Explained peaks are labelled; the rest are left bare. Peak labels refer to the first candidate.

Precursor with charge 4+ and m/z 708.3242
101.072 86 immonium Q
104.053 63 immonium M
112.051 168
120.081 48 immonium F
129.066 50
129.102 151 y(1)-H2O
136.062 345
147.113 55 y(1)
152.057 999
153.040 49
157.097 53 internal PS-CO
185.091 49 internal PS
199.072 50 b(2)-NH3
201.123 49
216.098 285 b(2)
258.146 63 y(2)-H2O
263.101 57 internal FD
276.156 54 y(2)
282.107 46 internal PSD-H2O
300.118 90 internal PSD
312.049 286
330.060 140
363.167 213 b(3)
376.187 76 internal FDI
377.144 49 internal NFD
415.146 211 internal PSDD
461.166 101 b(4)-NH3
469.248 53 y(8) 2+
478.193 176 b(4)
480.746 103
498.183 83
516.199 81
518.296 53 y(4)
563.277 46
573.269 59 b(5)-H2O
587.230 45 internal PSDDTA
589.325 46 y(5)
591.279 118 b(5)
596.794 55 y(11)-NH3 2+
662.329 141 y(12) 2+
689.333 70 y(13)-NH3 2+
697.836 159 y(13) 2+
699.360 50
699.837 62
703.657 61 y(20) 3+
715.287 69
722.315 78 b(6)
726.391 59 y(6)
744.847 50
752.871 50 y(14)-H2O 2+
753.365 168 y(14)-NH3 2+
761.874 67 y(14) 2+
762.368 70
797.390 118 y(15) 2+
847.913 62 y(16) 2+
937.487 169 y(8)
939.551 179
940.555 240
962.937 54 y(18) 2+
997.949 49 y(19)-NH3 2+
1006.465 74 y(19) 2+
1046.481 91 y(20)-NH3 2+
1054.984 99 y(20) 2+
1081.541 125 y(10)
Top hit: TNFDIMPSDDTAQANQGSPNHANKEK, probability 99%
Modifications: none
Error: +1.9 ppm
Intensity explained: 57%
Cleavages seen: 19 of 25
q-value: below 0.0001
Source protein: Lysine--tRNA ligase (lysS, A0AAI8MIZ1)
Protein's organism: Helicobacter cinaedi
Measured neutral mass: 2829.268 Da
Order not shown by the fragments: T1-N2, N15-Q16, G17-S18, P19-N20, N23-K24

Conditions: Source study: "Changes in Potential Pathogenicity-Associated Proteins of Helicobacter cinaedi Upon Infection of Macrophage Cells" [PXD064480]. Organism of origin: Helicobacter cinaedi CCUG 18818 = ATCC BAA-847. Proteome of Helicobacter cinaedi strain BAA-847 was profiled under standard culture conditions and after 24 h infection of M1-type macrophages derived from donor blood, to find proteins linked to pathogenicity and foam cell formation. Experimental condition: strain: ATCC BAA-847. Proteins were cut into peptides with trypsin. The measurements were made on Q Exactive HF.